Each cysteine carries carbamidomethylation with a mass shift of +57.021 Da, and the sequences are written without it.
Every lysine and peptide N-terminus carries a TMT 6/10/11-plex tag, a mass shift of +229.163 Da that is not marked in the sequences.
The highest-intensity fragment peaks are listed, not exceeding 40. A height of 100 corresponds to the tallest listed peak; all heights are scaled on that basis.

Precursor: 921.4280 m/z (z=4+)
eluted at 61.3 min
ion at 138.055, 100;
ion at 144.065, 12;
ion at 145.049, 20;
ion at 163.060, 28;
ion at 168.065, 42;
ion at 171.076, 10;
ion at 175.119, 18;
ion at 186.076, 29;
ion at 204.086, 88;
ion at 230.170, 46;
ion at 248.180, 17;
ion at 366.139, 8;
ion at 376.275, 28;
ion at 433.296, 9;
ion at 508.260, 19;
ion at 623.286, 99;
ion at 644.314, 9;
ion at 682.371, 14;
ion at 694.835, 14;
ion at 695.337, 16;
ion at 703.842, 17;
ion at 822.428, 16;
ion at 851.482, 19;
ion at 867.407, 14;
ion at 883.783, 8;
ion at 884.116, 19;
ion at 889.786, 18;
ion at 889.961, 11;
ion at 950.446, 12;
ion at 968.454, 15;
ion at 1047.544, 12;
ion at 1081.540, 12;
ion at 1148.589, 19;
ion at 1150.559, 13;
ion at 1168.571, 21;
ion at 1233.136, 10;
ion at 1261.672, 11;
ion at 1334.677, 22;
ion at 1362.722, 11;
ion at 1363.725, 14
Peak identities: nothing assigned
Proposed sequence: unidentified
Measured neutral mass: 3681.683 Da

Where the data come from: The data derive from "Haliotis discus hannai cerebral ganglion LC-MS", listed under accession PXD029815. The sample originates from Haliotis discus hannai. The sample: run type: fraction series; material: cerebral ganglion; time of day: 00:00 (group D) and 12:00 (group L) mixed in TMT set. Protease for the digest: trypsin. Mass spectrometer LTQ FT, fragmentation HCD.